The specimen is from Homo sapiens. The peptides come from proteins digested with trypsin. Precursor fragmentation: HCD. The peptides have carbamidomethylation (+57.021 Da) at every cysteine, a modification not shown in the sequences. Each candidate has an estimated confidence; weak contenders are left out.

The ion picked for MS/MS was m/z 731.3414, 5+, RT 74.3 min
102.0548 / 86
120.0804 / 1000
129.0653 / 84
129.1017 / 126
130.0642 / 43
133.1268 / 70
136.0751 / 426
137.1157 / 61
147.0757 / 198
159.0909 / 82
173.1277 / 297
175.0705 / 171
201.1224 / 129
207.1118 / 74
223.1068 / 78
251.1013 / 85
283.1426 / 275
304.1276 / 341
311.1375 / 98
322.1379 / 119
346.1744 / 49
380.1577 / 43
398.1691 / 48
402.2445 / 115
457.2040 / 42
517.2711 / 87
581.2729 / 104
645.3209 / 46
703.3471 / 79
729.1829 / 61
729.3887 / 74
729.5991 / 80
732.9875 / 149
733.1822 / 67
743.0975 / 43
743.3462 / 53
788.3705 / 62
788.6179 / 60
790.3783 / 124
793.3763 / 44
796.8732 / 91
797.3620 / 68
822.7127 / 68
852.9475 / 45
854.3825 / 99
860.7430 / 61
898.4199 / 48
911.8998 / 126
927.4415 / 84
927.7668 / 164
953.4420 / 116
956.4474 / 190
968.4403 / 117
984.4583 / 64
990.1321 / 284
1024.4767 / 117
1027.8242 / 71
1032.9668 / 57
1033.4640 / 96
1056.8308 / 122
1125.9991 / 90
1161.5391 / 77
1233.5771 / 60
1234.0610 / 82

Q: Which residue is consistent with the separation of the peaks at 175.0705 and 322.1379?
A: Between the peaks lies a gap of 147.0674, matching phenylalanine (F), for which the residue mass is 147.0684.

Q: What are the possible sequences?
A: SSFYSLTSSNISKWELDDSSEKHAYSWDINR
Chance of being right: 99%

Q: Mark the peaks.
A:
* 102.05 = imm. E
* 120.08 = imm. F
* 136.08 = imm. Y
* 147.08 = a2
* 159.09 = imm. W
* 173.13 = SL-CO internal
* 175.07 = b2
* 201.12 = SL internal
* 223.11 = YS-CO internal
* 251.10 = YS internal
* 283.14 = FY-CO internal
* 304.13 = b3-H2O
* 311.14 = FY internal
* 322.14 = b3
* 380.16 = SFY-H2O internal
* 398.17 = SFY internal
* 402.24 = y3
* 517.27 = y4
* 581.27 = y9²⁺
* 645.32 = y10²⁺
* 703.35 = y5
* 790.38 = y6
* 796.87 = y13²⁺
* 822.71 = y20³⁺
* 854.38 = y14²⁺
* 898.42 = y22³⁺
* 911.90 = y15²⁺
* 927.44 = y23³⁺
* 953.44 = y7
* 956.45 = y24³⁺
* 968.44 = y16²⁺
* 990.13 = y25³⁺
* 1024.48 = y8
* 1027.82 = y26³⁺
* 1032.97 = y17²⁺
* 1033.46 = y17²⁺ iso1
* 1056.83 = y27³⁺
* 1126.00 = y18²⁺
* 1161.54 = y9
* 1233.58 = y20²⁺

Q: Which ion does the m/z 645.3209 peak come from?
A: You are looking at y10²⁺ at m/z 645.3209, which corresponds to the last 10 residues (KHAYSWDINR), charge 2+.

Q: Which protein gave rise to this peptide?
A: Nuclear pore complex protein Nup133 (NUP133, Q8WUM0), residues 284 to 314.

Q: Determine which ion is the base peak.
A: Peak m/z 120.0804 -> imm. F: the immonium ion of phenylalanine.

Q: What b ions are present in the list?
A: b2 and b3.